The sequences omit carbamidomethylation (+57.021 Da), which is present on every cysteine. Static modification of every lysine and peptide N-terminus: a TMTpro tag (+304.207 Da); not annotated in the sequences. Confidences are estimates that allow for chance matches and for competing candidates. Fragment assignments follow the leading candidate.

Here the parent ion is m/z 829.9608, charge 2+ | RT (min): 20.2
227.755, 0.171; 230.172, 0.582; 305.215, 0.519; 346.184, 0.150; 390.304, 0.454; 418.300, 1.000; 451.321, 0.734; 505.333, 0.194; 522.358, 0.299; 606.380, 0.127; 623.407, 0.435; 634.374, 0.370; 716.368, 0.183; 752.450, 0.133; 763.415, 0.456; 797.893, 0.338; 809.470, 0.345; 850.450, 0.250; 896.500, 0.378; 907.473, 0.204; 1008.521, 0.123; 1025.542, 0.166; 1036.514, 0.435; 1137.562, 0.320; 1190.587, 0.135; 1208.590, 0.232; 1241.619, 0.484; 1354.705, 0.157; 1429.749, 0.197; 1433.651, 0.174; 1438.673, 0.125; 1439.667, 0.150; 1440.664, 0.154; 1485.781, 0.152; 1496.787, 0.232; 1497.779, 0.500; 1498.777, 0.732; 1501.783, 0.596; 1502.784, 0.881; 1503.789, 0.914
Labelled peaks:
mz,ion
451.321,y1
522.358,y2
623.407,y3
752.450,y4
809.470,y5
896.500,y6
1025.542,y7
1241.619,y9
418.300,b1
505.333,b2
634.374,b3
763.415,b4
850.450,b5
907.473,b6
1036.514,b7
1137.562,b8
1208.590,b9
1008.521,y7-NH3
1190.587,b9-H2O
390.304,a1
606.380,a3
305.215,whole tag
Peptide: ISEESGETAK [0.99]
PTMs: only the fixed ones; Molecular formula: C58[13C]14H121N13[15N]4O26; Monoisotopic mass: 1657.9020 Da; Protein: Calcineurin-binding protein cabin-1 (CABIN1, Q9Y6J0); Residues: 382-391; Measured neutral mass: 1657.907 Da

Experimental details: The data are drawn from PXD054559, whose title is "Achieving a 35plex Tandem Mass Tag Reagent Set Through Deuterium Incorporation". organism=Homo sapiens. The protease here was trypsin. MS/MS fragmentation: HCD.